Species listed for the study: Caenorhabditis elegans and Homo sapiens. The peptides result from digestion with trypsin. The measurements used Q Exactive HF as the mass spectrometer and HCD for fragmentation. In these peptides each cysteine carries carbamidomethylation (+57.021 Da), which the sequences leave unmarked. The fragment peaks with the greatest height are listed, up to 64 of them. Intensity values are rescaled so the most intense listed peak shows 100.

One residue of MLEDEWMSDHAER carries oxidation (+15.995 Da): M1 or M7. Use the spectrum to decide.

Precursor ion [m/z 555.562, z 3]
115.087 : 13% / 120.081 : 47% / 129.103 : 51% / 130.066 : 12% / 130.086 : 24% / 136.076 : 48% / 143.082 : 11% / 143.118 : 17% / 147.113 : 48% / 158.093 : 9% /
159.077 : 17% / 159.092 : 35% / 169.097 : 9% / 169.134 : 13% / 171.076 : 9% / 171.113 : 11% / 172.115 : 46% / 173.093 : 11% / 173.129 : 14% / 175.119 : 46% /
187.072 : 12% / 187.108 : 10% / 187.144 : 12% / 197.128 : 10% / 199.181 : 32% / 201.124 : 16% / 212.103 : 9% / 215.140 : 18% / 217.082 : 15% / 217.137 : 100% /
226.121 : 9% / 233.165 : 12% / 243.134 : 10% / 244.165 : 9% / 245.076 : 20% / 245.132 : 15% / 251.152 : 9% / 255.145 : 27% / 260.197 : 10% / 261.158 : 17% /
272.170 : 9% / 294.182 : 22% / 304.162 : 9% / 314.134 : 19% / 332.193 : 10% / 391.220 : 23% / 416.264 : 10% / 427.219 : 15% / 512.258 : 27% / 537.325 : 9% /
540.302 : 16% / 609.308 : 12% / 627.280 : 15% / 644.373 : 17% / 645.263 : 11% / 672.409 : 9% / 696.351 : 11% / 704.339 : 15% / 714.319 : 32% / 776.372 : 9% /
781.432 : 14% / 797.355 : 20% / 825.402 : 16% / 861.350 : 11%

The modification lies on M7, hence MLEDEWM[Oxidation]SDHAER. Evidence: b2 at 245.132 and y7 at 861.350. Fits M7. Does not fit M1.

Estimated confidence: 99%
Peak identities: {"y1 +R": 175.119, "y2 +E": 304.162, "y4 +HA": 512.258, "y5 +D": 627.280, "y6 +S": 714.319, "y7 +M[Oxidation]": 861.350, "b2 +ML": 245.132, "y1-NH3": 158.093, "y7-CH4SO": 797.355, "a2": 217.137, "immonium W": 159.092}